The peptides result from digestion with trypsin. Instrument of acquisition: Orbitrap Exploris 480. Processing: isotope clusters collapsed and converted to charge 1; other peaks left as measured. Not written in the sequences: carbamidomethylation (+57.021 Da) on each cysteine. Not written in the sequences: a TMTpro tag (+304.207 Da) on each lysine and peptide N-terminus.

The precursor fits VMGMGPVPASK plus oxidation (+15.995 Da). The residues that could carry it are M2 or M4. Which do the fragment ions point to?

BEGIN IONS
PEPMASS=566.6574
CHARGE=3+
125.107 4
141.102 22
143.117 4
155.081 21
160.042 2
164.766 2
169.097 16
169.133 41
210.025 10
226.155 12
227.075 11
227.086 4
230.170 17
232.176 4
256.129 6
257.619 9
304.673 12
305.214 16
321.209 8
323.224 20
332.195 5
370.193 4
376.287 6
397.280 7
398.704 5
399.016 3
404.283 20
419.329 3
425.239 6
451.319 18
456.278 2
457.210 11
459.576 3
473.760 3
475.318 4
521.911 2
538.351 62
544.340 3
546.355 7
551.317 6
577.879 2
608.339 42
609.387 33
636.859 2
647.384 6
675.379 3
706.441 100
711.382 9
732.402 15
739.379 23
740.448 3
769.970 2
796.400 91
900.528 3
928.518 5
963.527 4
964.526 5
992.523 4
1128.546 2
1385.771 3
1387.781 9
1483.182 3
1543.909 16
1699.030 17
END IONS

For b2 at 551.317 and b3 at 608.339, M2 gives a match and placement on M4 gives none. The site of modification is M2; the peptide is VM(ox)GMGPVPASK.

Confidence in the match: 99%
Fragment ions:
ion	m/z
y1	451.319
y2	538.351
y3	609.387
y4	706.441
b1	404.283
b2	551.317
b3	608.339
b4	739.379
b5	796.400
b7	992.523
b3-CH4SO	544.340
b4-CH4SO	675.379
b5-CH4SO	732.402
b7-CH4SO	928.518
a1	376.287
a4	711.382
a7	964.526
internal PA-CO	141.102
internal GP	155.081
internal PA	169.097
internal PAS	256.129
whole tag	305.214